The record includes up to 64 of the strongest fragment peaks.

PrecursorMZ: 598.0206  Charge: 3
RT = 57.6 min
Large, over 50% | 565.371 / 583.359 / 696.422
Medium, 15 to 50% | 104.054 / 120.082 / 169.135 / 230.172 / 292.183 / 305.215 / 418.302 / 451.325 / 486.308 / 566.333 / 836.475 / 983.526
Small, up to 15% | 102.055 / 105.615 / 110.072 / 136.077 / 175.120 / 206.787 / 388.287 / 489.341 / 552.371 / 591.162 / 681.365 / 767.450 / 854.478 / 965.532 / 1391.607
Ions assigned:
102.055 imm(E)
104.054 imm(M)
120.082 imm(F)
175.120 y1
292.183 y5^2
305.215 tag ion
418.302 b1
486.308 y4
565.371 b2
566.333 y5-NH3
583.359 y5
767.450 b4
836.475 b5-H2O
854.478 b5
983.526 b6
What it could be:
1) [TMTpro]-IFMASEILPPTLR (99%)
Modifications: a TMTpro tag on the N-terminus | Share of listed intensity explained: 62% | Backbone bonds with an ion: 8 of 12 | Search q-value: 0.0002 | Source protein: Ras GTPase-activating protein 1 (Rasa1, E9PYG6) | Protein's organism: Mus musculus

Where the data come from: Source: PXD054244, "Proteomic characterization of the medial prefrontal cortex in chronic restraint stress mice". Origin (species): Mus musculus. Sample conditions: material: medial prefrontal cortex. The digesting enzyme was trypsin. Data acquired on Orbitrap Fusion Lumos.